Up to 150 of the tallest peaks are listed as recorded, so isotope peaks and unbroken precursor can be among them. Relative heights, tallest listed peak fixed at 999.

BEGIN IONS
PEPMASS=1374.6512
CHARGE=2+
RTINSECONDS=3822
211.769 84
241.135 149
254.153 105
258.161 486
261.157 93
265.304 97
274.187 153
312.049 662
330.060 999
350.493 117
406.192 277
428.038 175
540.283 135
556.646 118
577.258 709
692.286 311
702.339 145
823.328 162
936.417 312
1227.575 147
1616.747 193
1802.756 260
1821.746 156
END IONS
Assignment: WVEGLTFLGESASGHQILMDGNSGDK (30%); alternatively WVEGLTFIGESASGHQILMDGNSGDK (30%)
Fragment matches (first sequence): 258.16: a2, 406.19: y4, 577.26: y6, 692.29: y7, 823.33: y8, 936.42: y9, 1616.75: y16

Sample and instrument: Digestion enzyme: trypsin.